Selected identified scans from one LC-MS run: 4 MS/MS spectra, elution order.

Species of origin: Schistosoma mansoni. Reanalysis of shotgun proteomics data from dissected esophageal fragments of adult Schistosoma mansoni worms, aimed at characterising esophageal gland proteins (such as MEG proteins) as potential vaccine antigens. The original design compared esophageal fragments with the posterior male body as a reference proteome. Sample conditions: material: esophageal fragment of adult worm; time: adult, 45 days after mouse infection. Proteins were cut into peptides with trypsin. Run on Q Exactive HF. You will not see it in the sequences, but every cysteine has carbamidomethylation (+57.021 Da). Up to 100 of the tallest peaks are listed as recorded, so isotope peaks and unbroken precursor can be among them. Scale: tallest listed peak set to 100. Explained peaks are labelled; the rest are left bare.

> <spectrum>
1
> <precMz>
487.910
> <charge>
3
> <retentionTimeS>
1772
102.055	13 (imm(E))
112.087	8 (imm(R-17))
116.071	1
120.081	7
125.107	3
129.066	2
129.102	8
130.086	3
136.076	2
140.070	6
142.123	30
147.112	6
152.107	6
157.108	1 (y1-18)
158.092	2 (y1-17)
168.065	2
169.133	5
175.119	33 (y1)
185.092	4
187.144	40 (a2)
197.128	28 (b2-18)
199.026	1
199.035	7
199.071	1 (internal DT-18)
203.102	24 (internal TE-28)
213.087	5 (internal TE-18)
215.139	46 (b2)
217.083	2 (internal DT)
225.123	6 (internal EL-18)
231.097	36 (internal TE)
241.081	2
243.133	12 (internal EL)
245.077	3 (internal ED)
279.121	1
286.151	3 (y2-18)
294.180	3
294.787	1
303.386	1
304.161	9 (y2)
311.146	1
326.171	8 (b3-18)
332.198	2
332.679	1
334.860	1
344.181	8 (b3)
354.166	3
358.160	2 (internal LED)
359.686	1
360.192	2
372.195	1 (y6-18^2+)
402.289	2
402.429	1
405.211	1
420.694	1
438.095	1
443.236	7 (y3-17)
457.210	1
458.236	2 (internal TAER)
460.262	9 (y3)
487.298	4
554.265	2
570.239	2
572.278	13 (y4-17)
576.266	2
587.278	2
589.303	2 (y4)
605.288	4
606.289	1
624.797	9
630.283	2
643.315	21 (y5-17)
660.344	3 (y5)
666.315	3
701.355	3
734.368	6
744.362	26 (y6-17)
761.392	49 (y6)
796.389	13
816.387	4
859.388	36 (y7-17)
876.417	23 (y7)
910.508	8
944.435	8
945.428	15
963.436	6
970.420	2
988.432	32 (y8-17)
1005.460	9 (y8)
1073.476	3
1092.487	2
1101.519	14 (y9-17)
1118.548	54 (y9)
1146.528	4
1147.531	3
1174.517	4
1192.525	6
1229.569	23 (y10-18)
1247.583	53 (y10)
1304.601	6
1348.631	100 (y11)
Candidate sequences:
* ITELEDTAERER	99%

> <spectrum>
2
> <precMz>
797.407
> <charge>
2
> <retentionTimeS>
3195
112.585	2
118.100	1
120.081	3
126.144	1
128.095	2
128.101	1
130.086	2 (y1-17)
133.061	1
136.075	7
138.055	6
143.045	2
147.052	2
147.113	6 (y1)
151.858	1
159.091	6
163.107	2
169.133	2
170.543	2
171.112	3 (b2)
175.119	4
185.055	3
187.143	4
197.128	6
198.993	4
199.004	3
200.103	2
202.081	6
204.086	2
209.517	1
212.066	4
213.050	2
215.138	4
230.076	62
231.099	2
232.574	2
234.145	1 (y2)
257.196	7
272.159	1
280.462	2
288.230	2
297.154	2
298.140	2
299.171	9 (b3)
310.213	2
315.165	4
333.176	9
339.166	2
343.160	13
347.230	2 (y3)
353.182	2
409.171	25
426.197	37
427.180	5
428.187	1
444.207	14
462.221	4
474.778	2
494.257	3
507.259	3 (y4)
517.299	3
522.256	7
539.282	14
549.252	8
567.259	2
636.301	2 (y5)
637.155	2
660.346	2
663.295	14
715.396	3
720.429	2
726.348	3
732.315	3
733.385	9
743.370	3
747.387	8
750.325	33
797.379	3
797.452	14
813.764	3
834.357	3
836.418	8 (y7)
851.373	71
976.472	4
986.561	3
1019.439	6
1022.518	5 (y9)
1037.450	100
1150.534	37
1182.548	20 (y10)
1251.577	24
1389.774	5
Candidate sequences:
* VAQICSVSLECLSK	90%
Probable second peptide in the scan: DNLTLWTSNSEGEK (2+), giving b2 = 230.076, y3 = 333.176, b3 = 343.160, b4 = 444.207, y4 = 462.221, y5 = 549.252, y6 = 663.295, b6 = 743.370, y7 = 750.325, y8 = 851.373, y9 = 1037.450, y10 = 1150.534, y11 = 1251.577

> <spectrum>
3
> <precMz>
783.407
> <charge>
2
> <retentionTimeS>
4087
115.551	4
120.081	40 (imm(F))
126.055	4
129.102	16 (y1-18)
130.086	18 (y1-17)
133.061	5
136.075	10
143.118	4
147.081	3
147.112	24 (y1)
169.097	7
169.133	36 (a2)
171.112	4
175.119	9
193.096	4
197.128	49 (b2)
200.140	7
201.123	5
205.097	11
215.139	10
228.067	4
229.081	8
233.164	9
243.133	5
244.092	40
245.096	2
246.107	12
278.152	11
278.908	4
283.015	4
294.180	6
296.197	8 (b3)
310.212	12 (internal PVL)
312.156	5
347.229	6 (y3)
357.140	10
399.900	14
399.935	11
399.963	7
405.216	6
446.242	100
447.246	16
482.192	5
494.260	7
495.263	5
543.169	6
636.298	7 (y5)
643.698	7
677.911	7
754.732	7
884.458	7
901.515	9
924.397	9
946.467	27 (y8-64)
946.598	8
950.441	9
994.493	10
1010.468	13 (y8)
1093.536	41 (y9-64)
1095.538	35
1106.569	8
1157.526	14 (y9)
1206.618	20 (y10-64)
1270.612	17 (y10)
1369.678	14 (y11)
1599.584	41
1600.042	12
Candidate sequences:
* VPVLFNM(+15.99)ICESLK	99%

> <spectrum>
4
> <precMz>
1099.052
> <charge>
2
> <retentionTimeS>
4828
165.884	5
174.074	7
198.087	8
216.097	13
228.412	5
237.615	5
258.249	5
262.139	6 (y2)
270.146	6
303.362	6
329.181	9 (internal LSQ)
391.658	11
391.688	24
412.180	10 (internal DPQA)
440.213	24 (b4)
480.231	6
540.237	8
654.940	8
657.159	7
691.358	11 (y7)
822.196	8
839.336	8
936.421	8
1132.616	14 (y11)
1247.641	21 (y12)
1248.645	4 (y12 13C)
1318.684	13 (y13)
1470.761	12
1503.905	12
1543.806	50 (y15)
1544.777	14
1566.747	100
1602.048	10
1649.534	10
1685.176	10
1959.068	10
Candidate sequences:
* (-17.03)-QLSQVDPQADSLLQSAIASDK	90%